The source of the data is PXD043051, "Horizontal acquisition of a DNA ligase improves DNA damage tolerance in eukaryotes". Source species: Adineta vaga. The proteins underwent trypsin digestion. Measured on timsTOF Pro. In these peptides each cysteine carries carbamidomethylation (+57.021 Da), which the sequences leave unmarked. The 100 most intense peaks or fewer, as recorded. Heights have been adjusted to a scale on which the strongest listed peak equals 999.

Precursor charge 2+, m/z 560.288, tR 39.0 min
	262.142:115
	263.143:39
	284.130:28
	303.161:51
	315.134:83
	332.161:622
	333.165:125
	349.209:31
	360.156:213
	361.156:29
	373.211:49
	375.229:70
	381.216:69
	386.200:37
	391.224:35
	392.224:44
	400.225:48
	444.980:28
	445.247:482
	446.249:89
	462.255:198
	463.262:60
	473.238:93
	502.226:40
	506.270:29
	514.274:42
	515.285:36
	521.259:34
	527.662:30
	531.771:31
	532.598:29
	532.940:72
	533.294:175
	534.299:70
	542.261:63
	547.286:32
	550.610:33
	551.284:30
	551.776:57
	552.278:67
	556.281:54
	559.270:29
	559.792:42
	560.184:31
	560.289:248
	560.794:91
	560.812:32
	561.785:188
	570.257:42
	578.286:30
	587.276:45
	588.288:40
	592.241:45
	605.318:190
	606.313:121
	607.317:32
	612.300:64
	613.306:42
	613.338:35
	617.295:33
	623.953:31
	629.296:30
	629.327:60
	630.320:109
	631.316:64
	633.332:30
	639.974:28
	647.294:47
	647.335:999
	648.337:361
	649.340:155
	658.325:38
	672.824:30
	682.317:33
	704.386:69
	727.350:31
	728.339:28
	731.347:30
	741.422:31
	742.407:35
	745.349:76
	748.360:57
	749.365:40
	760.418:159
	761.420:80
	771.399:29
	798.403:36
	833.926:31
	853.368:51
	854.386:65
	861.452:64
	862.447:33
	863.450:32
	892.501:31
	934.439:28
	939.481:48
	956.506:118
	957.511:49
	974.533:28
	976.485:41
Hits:
1. YN[-17.0265]VLNASIDK - 0.75
2. another sequence or form - 0.25
Ions assigned: 262.14 y2, 263.14 y2+i, 332.16 a3, 333.17 a3+i, 360.16 b3, 361.16 b3+i, 375.23 y3, 445.25 a4, 446.25 a4+i, 462.26 y4, 463.26 y4+i, 473.24 b4, 515.29 y5-18, 533.29 y5, 534.30 y5+i, 551.28 prec-18(2+), 551.78 prec-17(2+), 552.28 prec-17(2+)+i, 560.29 prec(2+), 560.79 prec(2+)+i, 570.26 b5-17, 587.28 b5, 629.33 y6-18, 630.32 y6-17, 647.34 y6, 648.34 y6+i, 649.34 y6+2i, 658.33 b6, 727.35 b7-18, 728.34 b7-17, 742.41 y7-18, 745.35 b7, 760.42 y7, 761.42 y7+i, 939.48 y9-17, 956.51 y9, 957.51 y9+i